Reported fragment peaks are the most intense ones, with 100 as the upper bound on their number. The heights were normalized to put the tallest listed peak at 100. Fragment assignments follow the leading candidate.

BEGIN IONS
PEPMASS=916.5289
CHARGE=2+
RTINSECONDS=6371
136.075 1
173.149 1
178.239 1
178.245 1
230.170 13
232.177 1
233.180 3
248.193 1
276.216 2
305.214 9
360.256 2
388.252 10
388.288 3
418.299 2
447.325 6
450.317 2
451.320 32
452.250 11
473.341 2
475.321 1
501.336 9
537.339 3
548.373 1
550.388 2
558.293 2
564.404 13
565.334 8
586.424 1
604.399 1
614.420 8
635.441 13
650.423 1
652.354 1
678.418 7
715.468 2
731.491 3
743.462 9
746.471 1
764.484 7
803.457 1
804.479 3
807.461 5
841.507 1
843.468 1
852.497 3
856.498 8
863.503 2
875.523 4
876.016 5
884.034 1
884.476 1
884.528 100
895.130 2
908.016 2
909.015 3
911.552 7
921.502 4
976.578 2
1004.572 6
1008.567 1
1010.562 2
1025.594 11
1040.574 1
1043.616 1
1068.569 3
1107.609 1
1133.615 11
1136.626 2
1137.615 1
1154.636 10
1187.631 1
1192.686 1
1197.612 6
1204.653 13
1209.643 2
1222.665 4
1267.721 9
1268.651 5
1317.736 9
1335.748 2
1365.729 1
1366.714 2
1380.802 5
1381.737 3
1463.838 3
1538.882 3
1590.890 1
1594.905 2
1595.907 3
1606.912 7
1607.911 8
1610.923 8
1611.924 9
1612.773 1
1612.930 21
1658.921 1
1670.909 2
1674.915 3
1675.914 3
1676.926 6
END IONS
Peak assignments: 451.320: y1 +K(tmtpro), 564.404: y2 +L, 635.441: y3 +A, 764.484: y4 +E, 911.552: y5 +F, 1025.594: y6 +N, 1154.636: y7 +E, 1267.721: y8 +I, 1380.802: y9 +I, 452.250: b1 +(tmtpro)-M(ox), 565.334: b2 +I, 678.418: b3 +I, 807.461: b4 +E, 921.502: b5 +N, 1068.569: b6 +F, 1197.612: b7 +E, 1268.651: b8 +A, 1381.737: b9 +L, 746.471: y4-H2O, 1008.567: y6-NH3, 1136.626: y7-H2O, 1137.615: y7-NH3, 501.336: b2-CH4SO, 614.420: b3-CH4SO, 743.462: b4-CH4SO, 1004.572: b6-CH4SO, 1133.615: b7-CH4SO, 1204.653: b8-CH4SO, 1317.736: b9-CH4SO, 537.339: a2, 650.423: a3, 1040.574: a6, 884.528: precursor-CH4SO^2, 908.016: precursor-NH3^2, 305.214: cleaved tag
Peptide call: (tmtpro)-M(ox)IIENFEALK(tmtpro)
Posterior probability: 99%
PTMs: a TMTpro tag on the N-terminus, oxidation on M1 and a TMTpro tag on K10 | Calculated mass: 1831.0411 Da | Error: +1.2 ppm | Share of listed intensity explained: 63% | Bond coverage: 9 of 9 | Protein match: RNA-binding protein 26 (RBM26, Q5T8P6) | Protein positions: 5-14 | Taxon: Homo sapiens | Observed mass: 1831.043 Da | Residues the ladder does not order: none

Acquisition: This one is from Homo sapiens. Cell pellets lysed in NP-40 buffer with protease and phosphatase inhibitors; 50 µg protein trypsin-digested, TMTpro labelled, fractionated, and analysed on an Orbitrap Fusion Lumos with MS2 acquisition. Sample details: strain: GSC456; material: glioblastoma stem cells; health: glioblastoma; fraction: 04. The peptides result from digestion with trypsin. Acquisition details: instrument Orbitrap Fusion Lumos, fragmentation HCD.